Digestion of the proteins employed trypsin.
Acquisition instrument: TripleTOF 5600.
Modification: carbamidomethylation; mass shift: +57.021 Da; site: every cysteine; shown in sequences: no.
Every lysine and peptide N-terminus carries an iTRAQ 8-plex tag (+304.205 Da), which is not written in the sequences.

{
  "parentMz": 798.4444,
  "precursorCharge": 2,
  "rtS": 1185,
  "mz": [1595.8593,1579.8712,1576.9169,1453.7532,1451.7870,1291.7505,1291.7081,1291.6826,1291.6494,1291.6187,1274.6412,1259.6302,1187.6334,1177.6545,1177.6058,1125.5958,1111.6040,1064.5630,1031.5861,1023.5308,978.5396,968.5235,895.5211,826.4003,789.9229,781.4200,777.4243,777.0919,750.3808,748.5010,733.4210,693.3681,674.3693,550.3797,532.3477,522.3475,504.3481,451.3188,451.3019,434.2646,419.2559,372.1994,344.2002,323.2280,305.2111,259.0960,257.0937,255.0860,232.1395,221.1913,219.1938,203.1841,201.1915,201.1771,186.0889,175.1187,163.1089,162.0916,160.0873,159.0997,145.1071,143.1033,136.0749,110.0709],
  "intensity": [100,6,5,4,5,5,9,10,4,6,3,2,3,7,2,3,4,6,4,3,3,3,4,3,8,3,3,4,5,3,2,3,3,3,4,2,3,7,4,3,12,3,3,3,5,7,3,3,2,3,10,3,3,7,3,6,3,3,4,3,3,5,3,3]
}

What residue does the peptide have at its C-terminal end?
The residue is arginine (R).

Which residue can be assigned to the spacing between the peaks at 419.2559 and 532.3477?
The two peaks differ by 113.0918; this matches leucine or isoleucine (L/I), residue mass 113.0841.

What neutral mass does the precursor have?
1594.874 Da, obtained as 2 × (m/z − 1.00728).

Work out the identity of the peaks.
419.2559 -> b1 | 789.9229 -> prec-NH3++ | 1177.6545 -> y10 | 1064.5630 -> y9 | 175.1187 -> y1 | 750.3808 -> y6 | 1031.5861 -> b7 | 532.3477 -> b2 | 136.0749 -> immonium Y | 693.3681 -> y5 | 504.3481 -> a2 | 733.4210 -> b4

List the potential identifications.
NLSNLGQIYNR (prob. 0.99)

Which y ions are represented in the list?
y1, y5, y6, y9 and y10.

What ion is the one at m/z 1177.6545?
The peak at m/z 1177.6545 is assigned to y10, which represents the last 10 residues (LSNLGQIYNR), charge 1+.